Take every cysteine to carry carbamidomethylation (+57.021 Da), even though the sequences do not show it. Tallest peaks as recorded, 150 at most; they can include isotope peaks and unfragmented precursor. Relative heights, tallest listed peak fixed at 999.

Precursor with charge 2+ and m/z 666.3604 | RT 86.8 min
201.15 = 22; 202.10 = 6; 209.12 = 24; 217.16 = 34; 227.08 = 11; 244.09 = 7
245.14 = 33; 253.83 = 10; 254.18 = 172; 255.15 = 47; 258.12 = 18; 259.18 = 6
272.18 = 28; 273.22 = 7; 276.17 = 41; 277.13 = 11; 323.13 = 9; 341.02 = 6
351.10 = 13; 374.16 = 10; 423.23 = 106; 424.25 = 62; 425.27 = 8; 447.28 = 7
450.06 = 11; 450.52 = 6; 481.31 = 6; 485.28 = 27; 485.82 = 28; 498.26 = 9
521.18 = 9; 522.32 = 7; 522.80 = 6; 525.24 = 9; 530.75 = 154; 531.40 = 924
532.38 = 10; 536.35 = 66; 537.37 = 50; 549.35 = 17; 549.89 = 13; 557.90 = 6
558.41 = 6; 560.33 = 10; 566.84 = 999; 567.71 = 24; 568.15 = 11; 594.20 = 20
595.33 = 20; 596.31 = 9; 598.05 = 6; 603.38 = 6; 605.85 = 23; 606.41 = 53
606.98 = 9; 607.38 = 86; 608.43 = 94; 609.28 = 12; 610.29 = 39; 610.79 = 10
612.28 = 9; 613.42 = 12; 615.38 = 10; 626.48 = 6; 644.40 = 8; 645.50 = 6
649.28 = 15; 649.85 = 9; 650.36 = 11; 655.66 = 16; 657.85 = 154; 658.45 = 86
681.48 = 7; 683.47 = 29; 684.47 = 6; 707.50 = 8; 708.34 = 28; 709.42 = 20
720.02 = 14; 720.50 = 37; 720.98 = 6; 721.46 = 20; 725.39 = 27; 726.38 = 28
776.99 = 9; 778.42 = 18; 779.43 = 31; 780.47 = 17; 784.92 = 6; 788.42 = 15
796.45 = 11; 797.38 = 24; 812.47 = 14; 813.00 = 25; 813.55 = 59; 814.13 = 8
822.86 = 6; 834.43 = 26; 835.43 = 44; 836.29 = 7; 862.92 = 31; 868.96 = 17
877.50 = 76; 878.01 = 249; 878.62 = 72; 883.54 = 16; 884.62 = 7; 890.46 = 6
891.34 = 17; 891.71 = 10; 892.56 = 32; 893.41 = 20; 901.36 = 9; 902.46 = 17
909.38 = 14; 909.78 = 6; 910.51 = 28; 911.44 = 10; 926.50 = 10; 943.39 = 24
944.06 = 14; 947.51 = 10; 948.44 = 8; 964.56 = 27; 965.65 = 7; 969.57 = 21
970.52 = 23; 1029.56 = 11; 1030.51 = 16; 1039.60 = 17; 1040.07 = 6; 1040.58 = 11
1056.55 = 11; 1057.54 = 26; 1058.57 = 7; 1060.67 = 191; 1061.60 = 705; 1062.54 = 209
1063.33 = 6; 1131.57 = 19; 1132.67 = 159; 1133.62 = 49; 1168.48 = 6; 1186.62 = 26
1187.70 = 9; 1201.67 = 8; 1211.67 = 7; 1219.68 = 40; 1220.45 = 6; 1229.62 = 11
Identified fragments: 276.17 (y2 +EK); 423.23 (y3 +F); 536.35 (y4 +L); 607.38 (y5 +A); 720.50 (y6 +I); 834.43 (y7 +N); 1060.67 (y9 +PE); 530.75 (y9++); 201.15 (b2 +LS); 272.18 (b3 +A); 725.39 (b7); 254.18 (b3-H2O); 595.33 (b6-NH3); 708.34 (b7-NH3); 779.43 (b8-NH3); 892.56 (b9-NH3); 596.31 (b6-NH3 isotope); 780.47 (b8-NH3 isotope); 893.41 (b9-NH3 isotope)
Ranking:
* LSAPENIALFEK - 0.99
PTMs: none; Molecular formula: C61H98N14O19; Precursor mass error: -5.3 ppm; Bonds covered: 8 of 11; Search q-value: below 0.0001; Taxon: Prymnesium parvum; Residues the ladder does not order: L1-S2, P4-E5, E11-K12

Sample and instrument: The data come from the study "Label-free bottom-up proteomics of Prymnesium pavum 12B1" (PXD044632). Organism(s): Prymnesium parvum. Sample conditions: strain: 12B1; material: lyophilized cell pellet; extract: tryptic peptides (urea/SDS lysate). Proteins were cut into peptides with trypsin. Spectra were recorded on Orbitrap Fusion using CID fragmentation. MS2 resolution: low (0.5 m/z tolerance).